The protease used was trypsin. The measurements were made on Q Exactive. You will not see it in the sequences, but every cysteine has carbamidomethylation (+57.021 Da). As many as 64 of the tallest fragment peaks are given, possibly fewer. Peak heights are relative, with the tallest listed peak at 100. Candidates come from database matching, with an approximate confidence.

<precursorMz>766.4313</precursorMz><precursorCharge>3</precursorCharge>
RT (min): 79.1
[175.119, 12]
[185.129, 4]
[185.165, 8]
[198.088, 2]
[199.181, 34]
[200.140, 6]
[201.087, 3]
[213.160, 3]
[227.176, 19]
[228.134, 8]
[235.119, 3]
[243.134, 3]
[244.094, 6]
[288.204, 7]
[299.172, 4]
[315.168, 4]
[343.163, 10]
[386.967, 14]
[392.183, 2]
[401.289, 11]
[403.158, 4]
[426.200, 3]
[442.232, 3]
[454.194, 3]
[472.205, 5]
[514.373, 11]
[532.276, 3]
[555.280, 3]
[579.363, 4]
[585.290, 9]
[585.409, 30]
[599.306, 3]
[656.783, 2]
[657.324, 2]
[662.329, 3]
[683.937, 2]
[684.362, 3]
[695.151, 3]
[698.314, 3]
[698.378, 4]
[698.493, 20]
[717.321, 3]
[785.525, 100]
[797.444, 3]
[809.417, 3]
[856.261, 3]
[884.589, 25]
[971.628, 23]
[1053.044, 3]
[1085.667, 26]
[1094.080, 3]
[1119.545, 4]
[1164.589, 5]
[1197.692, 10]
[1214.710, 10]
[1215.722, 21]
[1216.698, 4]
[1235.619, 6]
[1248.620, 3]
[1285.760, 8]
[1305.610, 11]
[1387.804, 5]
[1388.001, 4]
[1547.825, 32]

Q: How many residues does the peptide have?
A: Residue count: 22.

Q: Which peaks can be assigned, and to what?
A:
- 175.119: y1 +R
- 288.204: y2 +L
- 401.289: y3 +L
- 514.373: y4 +L
- 585.409: y5 +A
- 698.493: y6 +L
- 785.525: y7 +S
- 884.589: y8 +V
- 971.628: y9 +S
- 1085.667: y10 +N
- 1214.710: y11 +E
- 1285.760: y12 +A
- 227.176: b2 +II
- 599.306: b6
- 698.378: b7 +V
- 797.444: b8 +V
- 1197.692: y11-17
- 199.181: a2
- 185.129: int. LA
- 201.087: int. AE
- 228.134: int. AGV
- 243.134: int. IE
- 244.094: int. EN
- 315.168: int. VNT
- 343.163: int. DAGV

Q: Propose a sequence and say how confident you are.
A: IIEDAGVVNTAENSVSLALLLR (prob. 99%)

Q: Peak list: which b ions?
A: b2, b6, b7 and b8.

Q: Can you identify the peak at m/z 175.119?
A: You are looking at y1 at m/z 175.119, which corresponds to the last residue (R), charge 1+.

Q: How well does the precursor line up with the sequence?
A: Theory gives m/z 766.4286; the error is then +3.6 ppm.